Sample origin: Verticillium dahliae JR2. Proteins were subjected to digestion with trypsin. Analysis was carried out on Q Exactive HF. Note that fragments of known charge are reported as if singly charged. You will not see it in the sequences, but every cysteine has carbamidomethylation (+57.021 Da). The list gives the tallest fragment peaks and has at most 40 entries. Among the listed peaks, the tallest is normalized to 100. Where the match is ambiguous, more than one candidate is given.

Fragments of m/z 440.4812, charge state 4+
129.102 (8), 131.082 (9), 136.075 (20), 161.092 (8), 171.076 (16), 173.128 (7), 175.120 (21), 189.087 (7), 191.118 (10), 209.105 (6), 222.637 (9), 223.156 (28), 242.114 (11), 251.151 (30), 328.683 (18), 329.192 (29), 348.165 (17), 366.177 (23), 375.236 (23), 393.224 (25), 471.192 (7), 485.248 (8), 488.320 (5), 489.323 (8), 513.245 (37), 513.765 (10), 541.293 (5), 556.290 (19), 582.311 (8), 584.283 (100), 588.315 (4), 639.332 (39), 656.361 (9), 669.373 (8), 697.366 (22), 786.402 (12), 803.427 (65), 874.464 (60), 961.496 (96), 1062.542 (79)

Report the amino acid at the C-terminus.
R, that is, arginine.

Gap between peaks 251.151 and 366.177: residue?
Observed 115.026, residue mass 115.027, matched to aspartate (D).

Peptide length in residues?
Residue count: 17.

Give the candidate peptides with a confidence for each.
HIDFALTSAFGGGRPGR
Reliability: confident

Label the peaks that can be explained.
161.09 = internal TS-CO | 171.08 = internal TS-H2O | 175.12 = y1 | 189.09 = internal TS | 223.16 = a2 | 251.15 = b2 | 328.68 = y7++ | 329.19 = y3 | 348.17 = b3-H2O | 366.18 = b3 | 485.25 = a4 | 513.25 = b4 | 556.29 = a5 | 582.31 = y6-NH3 | 584.28 = b5 | 588.32 = y12++ | 639.33 = y7-NH3 | 656.36 = y7 | 669.37 = a6 | 697.37 = b6 | 786.40 = y8-NH3 | 803.43 = y8 | 874.46 = y9 | 961.50 = y10 | 1062.54 = y11

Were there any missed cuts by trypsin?
No missed cleavages.

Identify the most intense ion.
Ion: b5. m/z: 584.283. Corresponds to the first 5 residues (HIDFA), charge 1+.

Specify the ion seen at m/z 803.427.
Peak at m/z 803.427, assigned y8: the last 8 residues (FGGGRPGR), charge 1+.

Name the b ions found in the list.
b2, b3, b4, b5 and b6.